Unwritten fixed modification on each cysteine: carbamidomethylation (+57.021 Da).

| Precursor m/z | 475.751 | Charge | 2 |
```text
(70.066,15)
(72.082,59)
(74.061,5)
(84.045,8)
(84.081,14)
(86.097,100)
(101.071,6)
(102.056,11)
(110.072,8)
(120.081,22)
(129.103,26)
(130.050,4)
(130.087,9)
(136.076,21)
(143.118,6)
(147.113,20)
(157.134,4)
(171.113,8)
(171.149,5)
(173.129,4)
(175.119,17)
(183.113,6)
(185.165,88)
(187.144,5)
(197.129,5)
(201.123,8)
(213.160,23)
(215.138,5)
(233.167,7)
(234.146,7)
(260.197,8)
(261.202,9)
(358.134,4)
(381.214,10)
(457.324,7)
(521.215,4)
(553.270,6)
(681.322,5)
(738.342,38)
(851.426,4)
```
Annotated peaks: [(147.11, "y1 +K"), (234.15, "y2 +S"), (381.21, "y3 +F"), (681.32, "y7"), (738.34, "y8 +G"), (851.43, "y9 +L"), (213.16, "b2 +VL"), (129.10, "y1-18"), (130.09, "y1-17"), (185.17, "a2"), (143.12, "internal LG-28"), (171.11, "internal LG"), (72.08, "immonium V"), (84.08, "immonium K-17"), (86.10, "immonium L/I"), (120.08, "immonium F")]
Leading candidate: VLGGAGDFSK
How sure: confident, 99%
PTMs: none
Calculated mass: 949.4869 Da
Backbone bonds with an ion: 6 of 9
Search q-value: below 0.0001
Stretches of unproven order: G4-D7

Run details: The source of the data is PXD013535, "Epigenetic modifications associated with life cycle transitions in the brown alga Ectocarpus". The sample originates from Ectocarpus siliculosus. The sample: strain: Ec32; material: histones from isolated nuclei; extract: acid-extracted histones, SDS-PAGE gel band, protease digest. The digesting enzyme was trypsin. Instrument = Q Exactive HF-X; fragmentation = HCD.